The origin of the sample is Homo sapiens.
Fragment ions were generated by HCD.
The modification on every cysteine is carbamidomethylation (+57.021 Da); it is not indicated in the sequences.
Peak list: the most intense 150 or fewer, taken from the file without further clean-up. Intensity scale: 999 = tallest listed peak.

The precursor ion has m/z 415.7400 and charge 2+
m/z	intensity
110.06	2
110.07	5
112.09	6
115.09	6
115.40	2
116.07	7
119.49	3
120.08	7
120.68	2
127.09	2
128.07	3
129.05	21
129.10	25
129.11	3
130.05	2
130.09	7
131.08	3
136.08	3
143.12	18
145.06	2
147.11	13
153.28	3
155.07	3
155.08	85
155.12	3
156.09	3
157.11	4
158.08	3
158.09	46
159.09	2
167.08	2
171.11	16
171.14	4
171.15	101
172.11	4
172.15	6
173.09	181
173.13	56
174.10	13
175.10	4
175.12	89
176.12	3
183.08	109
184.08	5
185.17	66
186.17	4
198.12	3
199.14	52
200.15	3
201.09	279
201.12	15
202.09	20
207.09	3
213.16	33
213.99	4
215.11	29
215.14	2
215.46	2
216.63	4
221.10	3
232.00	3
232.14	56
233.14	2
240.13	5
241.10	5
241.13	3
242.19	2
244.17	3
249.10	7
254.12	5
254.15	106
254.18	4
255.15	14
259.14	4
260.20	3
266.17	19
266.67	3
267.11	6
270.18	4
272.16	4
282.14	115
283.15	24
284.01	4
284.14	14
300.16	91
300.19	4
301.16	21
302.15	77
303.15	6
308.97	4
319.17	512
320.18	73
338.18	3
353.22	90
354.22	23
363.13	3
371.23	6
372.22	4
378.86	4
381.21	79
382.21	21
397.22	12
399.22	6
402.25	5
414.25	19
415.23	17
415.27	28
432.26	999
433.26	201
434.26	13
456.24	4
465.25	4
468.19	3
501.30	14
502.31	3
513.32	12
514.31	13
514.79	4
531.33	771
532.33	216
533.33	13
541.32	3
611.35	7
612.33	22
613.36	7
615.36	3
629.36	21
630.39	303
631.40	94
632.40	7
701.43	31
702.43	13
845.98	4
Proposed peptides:
#1 EAVVISGR [99%]
Modifications: none
Molecular formula: C35H63N11O12
Share of listed intensity explained: 87%
Protein match: Bifunctional methylenetetrahydrofolate dehydrogenase/cyclohydrolase, mitochondrial (MTHFD2, P13995)
Position in protein: 36-43
Taxon: Homo sapiens
Neutral mass: 829.465 Da
Fragment ions: immonium R-NH3 (112.09), internal AV-CO (143.12), internal SG (145.06), y(1)-H2O (157.11), y(1)-NH3 (158.09), internal AV (171.11), internal VV-CO (171.15), internal VV-CO M+1 (172.15), a(2) (173.09), internal IS-CO (173.13), a(2) M+1 (174.10), y(1) (175.12), y(1) M+1 (176.12), b(2)-H2O (183.08), b(2)-H2O M+1 (184.08), internal VI-CO (185.17), internal VI-CO M+1 (186.17), internal VV (199.14), internal VV M+1 (200.15), b(2) (201.09), internal IS (201.12), b(2) M+1 (202.09), internal VI (213.16), y(2)-NH3 (215.11), y(4)^2 (216.63), y(2) (232.14), y(2) M+1 (233.14), y(5)^2 (266.17), y(5)^2 M+1 (266.67), internal AVV (270.18), a(3) (272.16), b(3)-H2O (282.14), b(3)-H2O M+1 (283.15), b(3) (300.16), b(3) M+1 (301.16), y(3)-NH3 (302.15), y(3)-NH3 M+1 (303.15), y(3) (319.17), y(3) M+1 (320.18), a(4) (371.23), b(4)-H2O (381.21), b(4)-H2O M+1 (382.21), b(4) (399.22), y(4)-H2O (414.25), y(4) (432.26), y(4) M+1 (433.26), y(4) M+2 (434.26), y(5)-H2O (513.32), y(5) (531.33), y(5) M+1 (532.33), y(5) M+2 (533.33), y(6) (630.39), y(6) M+1 (631.40), y(6) M+2 (632.40), y(7) (701.43), y(7) M+1 (702.43)